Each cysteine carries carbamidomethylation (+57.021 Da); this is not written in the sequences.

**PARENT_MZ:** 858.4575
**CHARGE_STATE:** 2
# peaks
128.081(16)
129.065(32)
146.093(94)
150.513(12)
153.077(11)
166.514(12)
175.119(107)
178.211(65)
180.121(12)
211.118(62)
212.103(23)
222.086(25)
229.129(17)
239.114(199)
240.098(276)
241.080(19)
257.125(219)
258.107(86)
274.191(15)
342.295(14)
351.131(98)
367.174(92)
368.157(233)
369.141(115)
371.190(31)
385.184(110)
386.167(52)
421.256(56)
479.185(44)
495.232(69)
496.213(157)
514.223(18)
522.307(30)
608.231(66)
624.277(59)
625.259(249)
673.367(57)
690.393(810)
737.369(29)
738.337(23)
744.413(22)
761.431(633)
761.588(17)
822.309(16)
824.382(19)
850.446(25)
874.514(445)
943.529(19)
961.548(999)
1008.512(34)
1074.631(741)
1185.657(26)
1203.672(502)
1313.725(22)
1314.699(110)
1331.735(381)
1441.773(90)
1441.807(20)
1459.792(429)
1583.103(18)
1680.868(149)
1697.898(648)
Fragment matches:
175.119,y1
421.256,y3
522.307,y4
690.393,y6
761.431,y7
874.514,y8
961.548,y9
1074.631,y10
1203.672,y11
1331.735,y12
1459.792,y13
257.125,b2
385.184,b3
673.367,y6-NH3
943.529,y9-H2O
1185.657,y11-H2O
1313.725,y12-H2O
1314.699,y12-NH3
1441.773,y13-H2O
239.114,b2-H2O
240.098,b2-NH3
367.174,b3-H2O
368.157,b3-NH3
495.232,b4-H2O
496.213,b4-NH3
624.277,b5-H2O
625.259,b5-NH3
738.337,b6-NH3
1008.512,b9-H2O
229.129,a2
258.107,internal QE
371.190,internal QEL
386.167,internal QQE
514.223,internal QQQE
Ranked matches:
1. QQQQELSLAPATFVR [confident, 99%]
Modifications: none
Molecular formula: C75H122N22O24
Mass error: +0.1 ppm
Matched intensity: 81%
Protein: Rab GTPase-binding effector protein 1 isoform X1 (LOC113502180, A0A7E5WFD3)
Stretches of unproven order: P10-A11, F13-V14

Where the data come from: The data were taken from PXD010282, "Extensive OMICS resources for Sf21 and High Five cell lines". The study's record names Spodoptera frugiperda and Trichoplusia ni. Conditions of this sample: strain: High Five; material: cells; extract: tryptic peptides, high pH reversed-phase prefractionated; method: MaxQuant Andromeda peak list, HCD FTMS. Proteolysis: trypsin. Peaks come from MaxQuant's processed lists, in which most multiply charged fragments are given as 1+.